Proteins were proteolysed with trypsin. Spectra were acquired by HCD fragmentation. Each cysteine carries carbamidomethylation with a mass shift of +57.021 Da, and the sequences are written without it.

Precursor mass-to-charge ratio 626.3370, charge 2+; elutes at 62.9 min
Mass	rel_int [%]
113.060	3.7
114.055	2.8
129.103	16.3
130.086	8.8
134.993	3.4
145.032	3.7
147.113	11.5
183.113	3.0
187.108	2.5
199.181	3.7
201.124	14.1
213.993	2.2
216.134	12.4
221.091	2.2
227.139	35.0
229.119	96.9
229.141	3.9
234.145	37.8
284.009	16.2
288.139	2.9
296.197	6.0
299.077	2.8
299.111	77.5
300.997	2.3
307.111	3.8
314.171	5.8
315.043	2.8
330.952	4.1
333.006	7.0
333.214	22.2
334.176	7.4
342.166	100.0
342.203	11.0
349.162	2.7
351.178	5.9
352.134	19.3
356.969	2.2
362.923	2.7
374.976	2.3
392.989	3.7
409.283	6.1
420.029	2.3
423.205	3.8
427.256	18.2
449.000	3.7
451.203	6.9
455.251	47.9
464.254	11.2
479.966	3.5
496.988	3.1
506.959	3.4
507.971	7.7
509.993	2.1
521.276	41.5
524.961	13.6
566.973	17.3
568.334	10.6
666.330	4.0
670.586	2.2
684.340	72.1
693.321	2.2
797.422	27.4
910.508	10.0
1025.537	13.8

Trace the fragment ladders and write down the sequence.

Taking the precursor at m/z 626.3370 with its charge of 2+, we get a neutral mass of 1250.659 Da.

Reading from the C-terminal end, the y series starts at water plus a proton (19.018):
y1 147.113: +128.095 = K
y2 234.145: +87.032 = S
y3 333.214: +99.069 = V
y4 464.254: +131.040 = M
y5 521.276: +57.022 = G
y6 684.340: +163.064 = Y
y7 797.422: +113.082 = L/I
y8 910.508: +113.086 = L/I
y9 1025.537: +115.029 = D
The whole peptide (MH+) lies 226.13 above the last y ion, matching residues not identified by this step

b ions read from the N-terminal end; the starting point is a proton (1.007):
b1 114.055: +113.048 = A with the terminal +42.01
b2 227.139: +113.084 = L/I
b3 342.166: +115.027 = D
b4 455.251: +113.085 = L/I
b5 568.334: +113.083 = L/I

Peptide match (ac)-ALDLLYGMVSK; calc. mass 1250.658 Da. The masses do not tell L from I, so that choice is not read from the ladders.

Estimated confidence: 0.99
Assignments: 114.055: b1, 129.103: y1-H2O, 130.086: y1-NH3, 147.113: y1, 187.108: int. VS, 201.124: int. LD-CO, 216.134: y2-H2O, 221.091: int. YG, 227.139: b2, 229.119: int. LD, 234.145: y2, 288.139: int. GMV, 314.171: a3, 333.214: y3, 334.176: int. LYG, 342.166: b3, 342.203: int. LDL, 352.134: int. YGM, 427.256: a4, 451.203: int. YGMV, 455.251: b4, 464.254: y4, 521.276: y5, 568.334: b5, 666.330: y6-H2O, 684.340: y6, 797.422: y7, 910.508: y8, 1025.537: y9